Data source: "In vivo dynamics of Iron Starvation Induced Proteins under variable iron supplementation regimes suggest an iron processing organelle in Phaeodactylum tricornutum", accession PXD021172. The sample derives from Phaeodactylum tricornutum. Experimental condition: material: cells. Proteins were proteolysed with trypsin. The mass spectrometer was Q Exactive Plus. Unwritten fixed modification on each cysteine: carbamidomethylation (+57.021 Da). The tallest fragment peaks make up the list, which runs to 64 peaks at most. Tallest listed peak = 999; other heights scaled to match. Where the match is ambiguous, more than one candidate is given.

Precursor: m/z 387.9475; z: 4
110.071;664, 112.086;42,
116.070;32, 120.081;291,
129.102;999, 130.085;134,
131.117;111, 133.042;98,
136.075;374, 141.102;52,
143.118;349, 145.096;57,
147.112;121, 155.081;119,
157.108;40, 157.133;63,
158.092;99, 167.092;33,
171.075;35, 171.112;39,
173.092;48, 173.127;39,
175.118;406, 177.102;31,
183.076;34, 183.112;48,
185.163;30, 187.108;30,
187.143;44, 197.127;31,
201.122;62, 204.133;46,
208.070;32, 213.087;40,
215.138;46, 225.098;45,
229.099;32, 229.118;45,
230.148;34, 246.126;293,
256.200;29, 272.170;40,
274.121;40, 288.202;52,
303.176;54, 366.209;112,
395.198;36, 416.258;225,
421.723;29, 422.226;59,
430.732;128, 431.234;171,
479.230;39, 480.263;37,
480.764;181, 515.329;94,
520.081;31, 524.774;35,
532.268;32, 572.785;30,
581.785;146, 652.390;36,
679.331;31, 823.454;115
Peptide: LCIDSHGNHVIQR [almost certain]
PTMs: only the fixed ones | Formula: C64H105N23O20S | Theoretical neutral mass: 1547.7627 Da | Precursor mass error: -1.2 ppm | Bond coverage: 10 of 12 | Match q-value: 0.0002 | Protein's organism: Phaeodactylum tricornutum | Stretches of unproven order: D4-S5, G7-N8
Ions assigned:
ion	m/z
Imm-H	110.07
Imm-R-17	112.09
Imm-C(cam)	133.04
y1-18	157.11
y1-17	158.09
y1	175.12
a2	246.13
b2	274.12
y2	303.18
y3	416.26
y12^3+	479.23
y8^2+	480.76
y4	515.33
y10-18^2+	572.79
y10^2+	581.79
y5	652.39
y7	823.45